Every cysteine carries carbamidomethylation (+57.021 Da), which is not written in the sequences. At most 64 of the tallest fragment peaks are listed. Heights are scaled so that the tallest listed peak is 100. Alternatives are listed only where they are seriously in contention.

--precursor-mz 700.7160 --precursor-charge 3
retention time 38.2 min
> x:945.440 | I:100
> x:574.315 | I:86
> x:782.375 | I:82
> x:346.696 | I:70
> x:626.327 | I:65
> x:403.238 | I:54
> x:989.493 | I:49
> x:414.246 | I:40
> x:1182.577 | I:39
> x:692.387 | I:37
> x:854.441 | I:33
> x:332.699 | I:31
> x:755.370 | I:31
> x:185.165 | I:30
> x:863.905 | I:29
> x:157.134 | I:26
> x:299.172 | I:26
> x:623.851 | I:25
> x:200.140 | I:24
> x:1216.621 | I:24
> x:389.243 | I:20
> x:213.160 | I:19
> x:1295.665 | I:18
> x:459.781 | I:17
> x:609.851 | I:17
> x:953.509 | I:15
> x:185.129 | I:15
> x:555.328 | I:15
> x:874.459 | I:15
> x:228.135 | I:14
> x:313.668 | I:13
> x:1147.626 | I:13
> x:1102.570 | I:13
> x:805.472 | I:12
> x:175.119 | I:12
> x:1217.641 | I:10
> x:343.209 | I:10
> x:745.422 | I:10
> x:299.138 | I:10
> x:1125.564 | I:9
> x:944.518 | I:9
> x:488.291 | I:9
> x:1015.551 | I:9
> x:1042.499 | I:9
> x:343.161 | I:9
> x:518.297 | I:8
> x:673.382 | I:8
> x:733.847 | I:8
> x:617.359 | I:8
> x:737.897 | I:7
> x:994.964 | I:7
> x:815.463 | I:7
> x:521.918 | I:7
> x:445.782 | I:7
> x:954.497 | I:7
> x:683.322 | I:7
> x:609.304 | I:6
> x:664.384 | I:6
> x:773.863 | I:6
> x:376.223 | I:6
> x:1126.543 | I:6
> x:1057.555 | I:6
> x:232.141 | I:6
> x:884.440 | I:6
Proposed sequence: LREGVHLLGGDVVEPDAPRA
Assignment confidence: 0.99
Formula: C91H150N28O29; Theoretical neutral mass: 2099.1124 Da; Mass error: +6.6 ppm; Intensity explained: 49%; Backbone bonds with an ion: 11 of 19; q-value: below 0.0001; Protein match: Damage-inducible protein (WJ35_01335, A0A1B4L9L5); Precursor neutral mass: 2099.126 Da; Residues whose order the peaks leave open: L1-V5, G10-D11, P15-D16, P18-A20
Fragment assignments: 343.209 is y3, 414.246 is y4, 626.327 is y6, 313.668 is y6^2+, 755.370 is y7, 854.441 is y8, 953.509 is y9, 1125.564 is y11, 1182.577 is y12, 1295.665 is y13, 555.328 is b5, 692.387 is b6, 346.696 is b6^2+, 805.472 is b7, 403.238 is b7^2+, 459.781 is b8^2+, 488.291 is b9^2+, 1147.626 is b11, 574.315 is b11^2+, 623.851 is b12^2+, 673.382 is b13^2+, 737.897 is b14^2+, 609.304 is y6-17, 664.384 is b13-18^2+, 228.135 is int(LGG), 343.161 is int(LGGD)
Probably co-isolated: AINIDEQVETLR (2+), giving 175.119 is y1, 185.129 is b2, 299.172 is b3, 518.297 is y4, 617.359 is y5, 745.422 is y6, 874.459 is y7, 989.493 is y8, 1102.570 is y9, 1216.621 is y10

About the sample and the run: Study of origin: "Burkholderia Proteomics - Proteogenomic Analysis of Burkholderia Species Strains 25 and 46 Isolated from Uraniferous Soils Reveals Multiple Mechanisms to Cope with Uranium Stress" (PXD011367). Organism of origin: Burkholderia sp. H5.7(2011). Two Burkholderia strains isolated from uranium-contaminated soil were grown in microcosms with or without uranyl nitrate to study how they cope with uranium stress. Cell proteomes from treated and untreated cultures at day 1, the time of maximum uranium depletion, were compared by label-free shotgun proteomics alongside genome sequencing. The sample: strain: SRS-46; genome: SAMN08567954; material: cells; treatment: uranyl nitrate; dose: 1000 µM uranium; time: 1 day; medium: 4 M medium with 0.04% yeast extract. Digestion was done with trypsin. MS instrument: Q Exactive.